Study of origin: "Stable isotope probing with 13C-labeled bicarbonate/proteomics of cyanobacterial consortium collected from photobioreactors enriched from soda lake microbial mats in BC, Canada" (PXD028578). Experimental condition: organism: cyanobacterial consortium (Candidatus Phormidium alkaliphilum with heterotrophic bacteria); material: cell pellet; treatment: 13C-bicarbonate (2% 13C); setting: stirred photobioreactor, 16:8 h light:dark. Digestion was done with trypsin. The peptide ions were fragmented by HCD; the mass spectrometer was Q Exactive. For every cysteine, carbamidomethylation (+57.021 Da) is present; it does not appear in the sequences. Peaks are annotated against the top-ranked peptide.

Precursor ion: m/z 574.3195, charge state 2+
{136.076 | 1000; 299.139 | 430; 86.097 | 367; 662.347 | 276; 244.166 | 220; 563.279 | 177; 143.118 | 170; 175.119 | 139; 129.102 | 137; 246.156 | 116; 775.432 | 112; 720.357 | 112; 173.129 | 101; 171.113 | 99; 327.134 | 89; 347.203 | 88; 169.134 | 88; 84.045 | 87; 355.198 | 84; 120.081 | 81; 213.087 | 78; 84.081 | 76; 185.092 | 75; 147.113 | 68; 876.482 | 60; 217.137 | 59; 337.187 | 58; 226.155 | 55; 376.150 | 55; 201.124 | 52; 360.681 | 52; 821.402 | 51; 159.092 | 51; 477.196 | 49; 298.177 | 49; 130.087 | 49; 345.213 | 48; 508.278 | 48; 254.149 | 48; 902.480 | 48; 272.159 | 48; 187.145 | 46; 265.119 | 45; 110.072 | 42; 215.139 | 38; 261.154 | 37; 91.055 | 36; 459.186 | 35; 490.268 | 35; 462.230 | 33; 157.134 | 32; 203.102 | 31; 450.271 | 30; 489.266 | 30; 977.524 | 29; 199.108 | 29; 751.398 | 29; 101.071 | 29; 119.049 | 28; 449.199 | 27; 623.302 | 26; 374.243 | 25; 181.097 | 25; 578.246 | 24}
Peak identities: {"175.119": "y(1)", "246.156": "y(2)", "347.203": "y(3)", "462.230": "y(4)", "563.279": "y(5)", "662.347": "y(6)", "775.432": "y(7)", "876.482": "y(8)", "977.524": "y(9)", "489.266": "y(9)(2+)", "171.113": "b(2)", "272.159": "b(3)", "902.480": "b(9)", "254.149": "b(3)-H2O", "355.198": "b(4)-H2O", "143.118": "a(2)", "244.166": "a(3)", "86.097": "imm. L/I"}
Peptide: GLTTLVTDTAR [0.99]
Elemental formula: C48H86N14O18 | Calculated monoisotopic mass: 1146.6245 Da | Mass error: -0.0 ppm | Intensity explained: 36% | Bond coverage: 9 of 10 | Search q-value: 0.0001